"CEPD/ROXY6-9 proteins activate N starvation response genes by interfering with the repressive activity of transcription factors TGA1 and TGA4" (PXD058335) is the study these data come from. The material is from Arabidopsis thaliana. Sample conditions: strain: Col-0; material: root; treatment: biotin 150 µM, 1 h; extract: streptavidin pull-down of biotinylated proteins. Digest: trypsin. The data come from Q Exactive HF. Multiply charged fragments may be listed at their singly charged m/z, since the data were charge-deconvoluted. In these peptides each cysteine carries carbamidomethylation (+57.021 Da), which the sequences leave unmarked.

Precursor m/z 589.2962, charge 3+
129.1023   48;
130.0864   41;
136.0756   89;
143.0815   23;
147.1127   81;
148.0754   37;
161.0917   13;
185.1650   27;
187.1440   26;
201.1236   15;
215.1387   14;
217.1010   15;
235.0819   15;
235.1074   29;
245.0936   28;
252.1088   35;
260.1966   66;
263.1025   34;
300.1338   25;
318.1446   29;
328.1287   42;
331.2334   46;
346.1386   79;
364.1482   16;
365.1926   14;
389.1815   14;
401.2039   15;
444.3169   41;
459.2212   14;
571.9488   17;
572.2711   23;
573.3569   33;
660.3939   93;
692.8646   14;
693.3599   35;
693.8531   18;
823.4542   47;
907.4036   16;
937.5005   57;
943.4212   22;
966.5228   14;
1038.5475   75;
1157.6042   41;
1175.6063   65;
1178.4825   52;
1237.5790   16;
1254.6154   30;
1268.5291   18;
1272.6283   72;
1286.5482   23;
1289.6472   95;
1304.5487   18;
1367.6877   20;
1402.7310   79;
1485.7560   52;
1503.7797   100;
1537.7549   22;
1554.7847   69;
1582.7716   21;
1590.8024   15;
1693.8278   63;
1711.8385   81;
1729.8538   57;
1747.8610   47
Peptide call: (+27.99)-FSTLNHTNYSELALK (prob. 40%) / FS(+27.99)TLNHTNYSELALK (prob. 35%) / FST(+27.99)LNHTNYSELALK (prob. 10%)
Measured neutral mass: 1764.867 Da
Labelled peaks (top candidate): 147.1127 [y1 +K]; 260.1966 [y2 +L]; 331.2334 [y3 +A]; 444.3169 [y4 +L]; 573.3569 [y5 +E]; 660.3939 [y6 +S]; 823.4542 [y7 +Y]; 937.5005 [y8 +N]; 1038.5475 [y9 +T]; 1175.6063 [y10 +H]; 1289.6472 [y11 +N]; 1402.7310 [y12 +L]; 1503.7797 [y13 +T]; 1590.8024 [y14 +S]; 263.1025 [b2 +(+27.99)-FS]; 364.1482 [b3 +T]; 943.4212 [b8]; 129.1023 [y1-H2O]; 130.0864 [y1-NH3]; 1157.6042 [y10-H2O]; 1272.6283 [y11-NH3]; 692.8646 [y12-H2O^2]; 693.3599 [y12-NH3^2]; 1485.7560 [y13-H2O]; 245.0936 [b2-H2O]; 346.1386 [b3-H2O]; 459.2212 [b4-H2O]; 1304.5487 [b11-H2O]; 148.0754 [a1]; 235.1074 [a2]; 187.1440 [internal-TL-CO]; 215.1387 [internal-TL]; 252.1088 [internal-NH]; 365.1926 [internal-LNH]; 401.2039 [internal-SELA]; 136.0756 [immonium Y]